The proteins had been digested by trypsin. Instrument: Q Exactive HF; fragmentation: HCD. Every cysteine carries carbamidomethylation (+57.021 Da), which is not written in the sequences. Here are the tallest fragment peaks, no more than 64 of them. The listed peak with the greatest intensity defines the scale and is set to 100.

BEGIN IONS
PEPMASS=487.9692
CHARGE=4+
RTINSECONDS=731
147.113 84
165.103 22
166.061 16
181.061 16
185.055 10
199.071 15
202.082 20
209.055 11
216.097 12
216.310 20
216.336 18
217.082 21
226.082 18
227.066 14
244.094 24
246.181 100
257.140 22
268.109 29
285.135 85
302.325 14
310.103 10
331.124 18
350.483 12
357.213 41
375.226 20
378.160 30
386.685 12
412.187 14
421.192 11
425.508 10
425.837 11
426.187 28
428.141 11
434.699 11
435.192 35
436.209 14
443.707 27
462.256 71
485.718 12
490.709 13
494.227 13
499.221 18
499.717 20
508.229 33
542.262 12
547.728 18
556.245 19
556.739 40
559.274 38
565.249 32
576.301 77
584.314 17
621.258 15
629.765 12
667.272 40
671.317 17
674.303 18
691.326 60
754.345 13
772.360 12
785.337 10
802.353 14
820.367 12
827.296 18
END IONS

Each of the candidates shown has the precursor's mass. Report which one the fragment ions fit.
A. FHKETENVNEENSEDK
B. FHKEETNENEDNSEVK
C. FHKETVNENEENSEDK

Chosen: B (FHKEETNENEDNSEVK). b and y ions with a match: 6 for A, 15 for B and 3 for C.

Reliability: secure
Interpreted peaks: 147.113 -> y_1 | 246.181 -> y_2 | 375.226 -> y_3 | 462.256 -> y_4 | 576.301 -> y_5 | 691.326 -> y_6 | 820.367 -> y_7 | 285.135 -> b_2 | 671.317 -> b_5 | 772.360 -> b_6 | 386.685 -> b_6++ | 443.707 -> b_7++ | 508.229 -> b_8++ | 565.249 -> b_9++ | 629.765 -> b_10++ | 357.213 -> y_3-H2O | 559.274 -> y_5-NH3 | 674.303 -> y_6-NH3 | 802.353 -> y_7-H2O | 754.345 -> b_6-H2O | 434.699 -> b_7-H2O++ | 435.192 -> b_7-NH3++ | 499.221 -> b_8-H2O++ | 499.717 -> b_8-NH3++ | 556.245 -> b_9-H2O++ | 556.739 -> b_9-NH3++ | 621.258 -> b_10-NH3++ | 257.140 -> a_2 | 199.071 -> int. SE-H2O | 202.082 -> int. NS | 216.097 -> int. TN | 217.082 -> int. SE | 226.082 -> int. NE-H2O | 244.094 -> int. NE | 331.124 -> int. NSE